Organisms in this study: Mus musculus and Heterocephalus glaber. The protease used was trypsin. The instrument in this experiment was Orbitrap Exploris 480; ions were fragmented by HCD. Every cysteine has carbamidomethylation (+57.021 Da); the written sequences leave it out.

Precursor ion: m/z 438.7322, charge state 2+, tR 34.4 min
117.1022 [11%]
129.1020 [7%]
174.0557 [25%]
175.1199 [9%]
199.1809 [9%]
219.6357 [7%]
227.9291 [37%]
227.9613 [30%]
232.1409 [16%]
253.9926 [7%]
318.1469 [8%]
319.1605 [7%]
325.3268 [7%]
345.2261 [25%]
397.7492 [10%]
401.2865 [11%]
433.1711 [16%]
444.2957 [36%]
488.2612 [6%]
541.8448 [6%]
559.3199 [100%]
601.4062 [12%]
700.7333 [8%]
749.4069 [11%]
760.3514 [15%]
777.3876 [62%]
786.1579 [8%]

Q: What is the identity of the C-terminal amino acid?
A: Arginine (R).

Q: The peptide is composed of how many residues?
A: 7 residues in total.

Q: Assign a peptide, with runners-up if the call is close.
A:
1. VW[+31.9898]DVIGR	fairly high, 90%

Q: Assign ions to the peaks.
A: 175.1199 = y1, 232.1409 = y2, 318.1469 = b2, 345.2261 = y3, 433.1711 = b3, 444.2957 = y4, 559.3199 = y5, 760.3514 = y6-NH3, 777.3876 = y6

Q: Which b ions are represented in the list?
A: b2 and b3.

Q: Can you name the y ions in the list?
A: y1, y2, y3, y4, y5 and y6.

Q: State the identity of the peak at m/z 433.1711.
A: m/z 433.1711 is labelled b3, which refers to the first 3 residues (VWD), charge 1+.